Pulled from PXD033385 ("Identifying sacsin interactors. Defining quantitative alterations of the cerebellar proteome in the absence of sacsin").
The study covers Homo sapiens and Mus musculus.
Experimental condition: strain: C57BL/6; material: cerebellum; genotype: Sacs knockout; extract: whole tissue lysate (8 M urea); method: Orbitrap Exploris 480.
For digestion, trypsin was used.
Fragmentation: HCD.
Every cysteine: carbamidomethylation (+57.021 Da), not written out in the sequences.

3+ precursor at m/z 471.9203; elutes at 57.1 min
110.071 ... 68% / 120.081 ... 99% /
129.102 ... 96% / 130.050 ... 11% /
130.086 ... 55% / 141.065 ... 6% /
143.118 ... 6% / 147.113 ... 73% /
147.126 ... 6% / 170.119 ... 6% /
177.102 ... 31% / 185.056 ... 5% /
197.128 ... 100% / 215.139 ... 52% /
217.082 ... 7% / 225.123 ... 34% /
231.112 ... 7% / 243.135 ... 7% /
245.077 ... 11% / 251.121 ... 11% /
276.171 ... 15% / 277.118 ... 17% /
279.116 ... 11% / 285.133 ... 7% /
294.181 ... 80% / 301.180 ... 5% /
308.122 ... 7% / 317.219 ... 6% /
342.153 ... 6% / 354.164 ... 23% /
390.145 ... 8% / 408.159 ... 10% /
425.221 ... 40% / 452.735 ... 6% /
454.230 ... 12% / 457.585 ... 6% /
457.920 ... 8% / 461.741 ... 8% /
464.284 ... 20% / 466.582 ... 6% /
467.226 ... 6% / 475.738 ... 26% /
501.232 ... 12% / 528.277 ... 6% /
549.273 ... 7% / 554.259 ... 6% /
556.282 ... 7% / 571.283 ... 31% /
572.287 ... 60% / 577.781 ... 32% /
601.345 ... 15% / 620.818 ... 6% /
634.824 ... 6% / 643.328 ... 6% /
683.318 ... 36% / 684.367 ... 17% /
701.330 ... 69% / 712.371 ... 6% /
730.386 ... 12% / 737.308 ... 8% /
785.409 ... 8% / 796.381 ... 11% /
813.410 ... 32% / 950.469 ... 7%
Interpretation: (+43.01)-IREEIEHFGIK - 60%
Explained peaks:
- y1, 147.113
- y3, 317.219
- y4, 464.284
- y5, 601.345
- y5++, 301.180
- y6, 730.386
- b4, 571.283
- b5, 684.367
- b6, 813.410
- b7, 950.469
- b7++, 475.738
- b8++, 549.273
- b9++, 577.781
- y1-NH3, 130.086
- y6-H2O, 712.371
- y10-NH3++, 620.818
- b4-NH3, 554.259
- b6-NH3, 796.381
- b7-NH3++, 467.226
- a1, 129.102
- int. EI-CO, 215.139
- int. EI-H2O, 225.123
- int. EI, 243.135
- int. HF, 285.133
- int. HFG, 342.153
- int. REEI, 528.277
- immonium H, 110.071
- immonium F, 120.081